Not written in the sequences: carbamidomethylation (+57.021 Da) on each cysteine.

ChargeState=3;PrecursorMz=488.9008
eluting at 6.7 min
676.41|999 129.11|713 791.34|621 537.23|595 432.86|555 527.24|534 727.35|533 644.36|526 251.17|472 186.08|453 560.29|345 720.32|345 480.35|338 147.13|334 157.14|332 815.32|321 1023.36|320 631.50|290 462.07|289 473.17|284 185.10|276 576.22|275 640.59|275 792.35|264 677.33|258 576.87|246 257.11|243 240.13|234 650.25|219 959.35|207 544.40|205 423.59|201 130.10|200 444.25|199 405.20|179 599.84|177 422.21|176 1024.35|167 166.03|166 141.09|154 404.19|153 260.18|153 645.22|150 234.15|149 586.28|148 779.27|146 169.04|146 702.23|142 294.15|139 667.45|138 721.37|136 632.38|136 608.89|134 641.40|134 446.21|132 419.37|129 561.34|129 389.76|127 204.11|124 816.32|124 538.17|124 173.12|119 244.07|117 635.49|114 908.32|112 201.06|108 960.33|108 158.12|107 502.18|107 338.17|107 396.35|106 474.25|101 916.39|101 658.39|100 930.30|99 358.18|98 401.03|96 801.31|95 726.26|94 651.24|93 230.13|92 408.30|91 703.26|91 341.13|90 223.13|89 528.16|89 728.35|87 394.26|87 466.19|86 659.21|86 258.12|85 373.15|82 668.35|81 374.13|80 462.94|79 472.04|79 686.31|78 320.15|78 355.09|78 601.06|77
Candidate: IAEKDEEIDQM(ox)K - 99%
Mods: oxidation on M11; Chemical formula: C60H101N15O25S; Calculated monoisotopic mass: 1463.6814 Da; Mass error: -0.5 ppm; Explained intensity: 30%; Bonds covered: 11 of 11; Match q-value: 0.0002
Peak assignments: 147.13 = y1, 294.15 = y2, 422.21 = y3, 537.23 = y4, 650.25 = y5, 779.27 = y6, 908.32 = y7, 1023.36 = y8, 576.22 = y9++, 676.41 = y11++, 185.10 = b2, 686.31 = b6, 815.32 = b7, 408.30 = b7++, 586.28 = b10++, 129.11 = y1-H2O, 404.19 = y3-H2O, 405.20 = y3-NH3, 157.14 = a2, 538.17 = y4 isotope, 651.24 = y5 isotope, 816.32 = b7 isotope, 1024.35 = y8 isotope

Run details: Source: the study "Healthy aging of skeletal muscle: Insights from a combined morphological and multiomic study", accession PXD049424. Material from Homo sapiens was analysed. Label-free proteomic profiling of healthy human skeletal muscle biopsies from two groups, to describe molecular differences in muscle under physiological conditions. The proteomes of the two groups were compared as part of a combined morphological, transcriptomic and proteomic study. Sample conditions: material: skeletal muscle biopsy; clinical group: healthy (no neuromuscular disorder); extract: whole tissue protein lysate, tryptic digest. Proteolysis: trypsin. Fragmentation was carried out by HCD, with Orbitrap Fusion Lumos as the instrument. Fragments were measured at unit resolution, so match them within 0.5 m/z.